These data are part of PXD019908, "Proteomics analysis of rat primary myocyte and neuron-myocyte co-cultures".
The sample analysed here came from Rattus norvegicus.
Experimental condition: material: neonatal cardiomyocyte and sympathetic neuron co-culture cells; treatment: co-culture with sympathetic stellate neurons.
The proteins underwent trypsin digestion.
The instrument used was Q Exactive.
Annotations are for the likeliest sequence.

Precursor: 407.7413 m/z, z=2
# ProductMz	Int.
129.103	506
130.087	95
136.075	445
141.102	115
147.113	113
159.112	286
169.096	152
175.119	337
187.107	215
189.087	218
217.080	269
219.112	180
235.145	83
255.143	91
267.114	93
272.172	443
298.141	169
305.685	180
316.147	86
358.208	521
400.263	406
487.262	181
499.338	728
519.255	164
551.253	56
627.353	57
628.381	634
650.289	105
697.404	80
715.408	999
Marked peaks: 175.119 [y1]; 272.172 [y2]; 400.263 [y3]; 499.338 [y4]; 628.381 [y5]; 715.408 [y6]; 358.208 [y6++]; 187.107 [b2]; 316.147 [b3]; 255.143 [y2-NH3]; 305.685 [y5-H2O++]; 697.404 [y6-H2O]; 169.096 [b2-H2O]; 298.141 [b3-H2O]; 159.112 [a2]; 189.087 [int(SE-CO)]; 217.080 [int(SE)]
Assignment: VSEVKPR
Confidence: 99%
Close rivals: none in contention
Precursor mass error: -3.4 ppm
Explained intensity: 73%
Protein's organism: Rattus norvegicus
Observed mass: 813.468 Da
Stretches of unproven order: none